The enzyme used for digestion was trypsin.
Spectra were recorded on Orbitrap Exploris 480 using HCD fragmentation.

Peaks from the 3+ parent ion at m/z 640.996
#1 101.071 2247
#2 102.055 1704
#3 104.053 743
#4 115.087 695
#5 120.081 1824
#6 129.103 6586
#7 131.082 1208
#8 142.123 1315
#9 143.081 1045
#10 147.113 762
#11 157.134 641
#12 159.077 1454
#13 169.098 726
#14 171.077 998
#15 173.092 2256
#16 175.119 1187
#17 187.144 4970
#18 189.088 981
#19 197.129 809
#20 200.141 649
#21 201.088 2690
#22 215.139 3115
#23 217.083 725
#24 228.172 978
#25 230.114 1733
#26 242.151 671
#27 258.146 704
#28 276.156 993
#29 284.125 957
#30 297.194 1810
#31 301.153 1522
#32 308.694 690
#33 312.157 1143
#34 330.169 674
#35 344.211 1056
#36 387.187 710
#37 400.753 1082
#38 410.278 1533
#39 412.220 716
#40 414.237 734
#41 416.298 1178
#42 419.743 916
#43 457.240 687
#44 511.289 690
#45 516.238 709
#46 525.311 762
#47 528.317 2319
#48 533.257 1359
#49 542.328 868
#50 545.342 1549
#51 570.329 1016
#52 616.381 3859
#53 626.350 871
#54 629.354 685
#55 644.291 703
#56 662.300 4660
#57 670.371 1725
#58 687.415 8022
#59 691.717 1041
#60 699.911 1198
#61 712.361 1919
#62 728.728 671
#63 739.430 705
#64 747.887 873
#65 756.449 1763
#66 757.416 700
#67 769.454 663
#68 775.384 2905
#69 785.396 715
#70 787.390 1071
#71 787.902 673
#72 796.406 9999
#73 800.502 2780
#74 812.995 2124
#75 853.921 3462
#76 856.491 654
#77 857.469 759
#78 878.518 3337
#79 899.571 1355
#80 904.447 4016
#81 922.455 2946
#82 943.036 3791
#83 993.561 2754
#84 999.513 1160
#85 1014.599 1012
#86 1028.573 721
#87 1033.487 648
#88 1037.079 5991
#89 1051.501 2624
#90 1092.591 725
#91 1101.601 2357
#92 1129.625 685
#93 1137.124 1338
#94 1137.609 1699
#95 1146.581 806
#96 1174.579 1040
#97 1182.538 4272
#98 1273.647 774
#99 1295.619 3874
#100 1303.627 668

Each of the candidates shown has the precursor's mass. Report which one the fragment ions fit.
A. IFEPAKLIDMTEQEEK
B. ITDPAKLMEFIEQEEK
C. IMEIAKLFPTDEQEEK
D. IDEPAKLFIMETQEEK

Choose B, ITDPAKLMEFIEQEEK.

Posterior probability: 99%
Peak assignments: 796.406 y13^2+, 129.103 y1-18, 187.144 a2, 662.300 y5, 1182.538 y9, 904.447 y15^2+, 1295.619 y10, 853.921 y14^2+, 215.139 b2, 922.455 y7, 775.384 y6, 1051.501 y8, 101.071 immonium Q, 712.361 y11^2+, 120.081 immonium F, 297.194 internal PAK, 102.055 immonium E, 410.278 internal PAKL, 533.257 y4, 999.513 b9, 312.157 b3-18, 787.390 y13-18^2+, 276.156 y2, 284.125 internal DPA, 747.887 y12^2+, 626.350 b6, 197.129 b2-18, 1146.581 b10, 147.113 y1, 104.053 immonium M, 412.220 internal DPAK, 387.187 y3-18, 516.238 y4-17, 739.430 b7, 258.146 y2-18, 644.291 y5-18, 330.169 b3, 787.902 y13-17^2+, 1033.487 y8-18
Probably co-isolated: VKTQAIQSAAESTEMLLRIDDVIAAEKLR, charge 5, m/z 640.76; its peaks: 175.119 y1, 228.172 b2, 416.298 y3, 528.317 b5, 545.342 y4, 616.381 y5, 687.415 y6, 769.454 b7, 800.502 y7, 856.491 b8, 899.571 y8, 1014.599 y9, 1129.625 y10